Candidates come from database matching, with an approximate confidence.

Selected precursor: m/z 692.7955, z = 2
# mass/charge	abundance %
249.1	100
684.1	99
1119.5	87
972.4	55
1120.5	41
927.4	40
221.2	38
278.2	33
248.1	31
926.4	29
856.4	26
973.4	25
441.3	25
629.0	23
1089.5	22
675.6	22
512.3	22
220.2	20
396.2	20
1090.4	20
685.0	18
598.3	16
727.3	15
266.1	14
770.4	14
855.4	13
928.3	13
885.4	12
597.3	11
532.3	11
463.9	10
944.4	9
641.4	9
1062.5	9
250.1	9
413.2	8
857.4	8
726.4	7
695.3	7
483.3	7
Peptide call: QHFSDEEAYMK
Match confidence: almost certain
Elemental formula: C60H85N15O21S | Calculated monoisotopic mass: 1383.5765 Da | Mass error: -0.0 ppm | Bonds covered: 9 of 10 | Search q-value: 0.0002 | Precursor neutral mass: 1383.576 Da | Order not fixed by the main ion series: M10-K11
Marked peaks: 278.2 y2, 441.3 y3, 512.3 y4, 641.4 y5, 770.4 y6, 885.4 y7, 972.4 y8, 1119.5 y9, 629.0 y10^2, 266.1 b2, 413.2 b3, 944.4 b8, 248.1 b2-H2O, 249.1 b2-NH3, 396.2 b3-NH3, 483.3 b4-NH3, 597.3 b5-H2O, 598.3 b5-NH3, 726.4 b6-H2O, 727.3 b6-NH3, 855.4 b7-H2O, 856.4 b7-NH3, 926.4 b8-H2O, 927.4 b8-NH3, 1089.5 b9-H2O, 684.1 precursor-H2O^2, 857.4 b7-NH3 iso1, 928.3 b8-NH3 iso1, 973.4 y8 iso1, 1120.5 y9 iso1

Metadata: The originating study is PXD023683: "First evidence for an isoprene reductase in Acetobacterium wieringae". Experimental condition: organism: enrichment culture (Acetobacterium wieringae and Comamonas sp.); material: cells; medium: H2/bicarbonate minimal medium; treatment: no isoprene; time: 10 days. Digestion protease: trypsin. Run on Orbitrap Fusion Lumos, fragmented with HCD. Expect fragment mass errors of up to 0.5 m/z.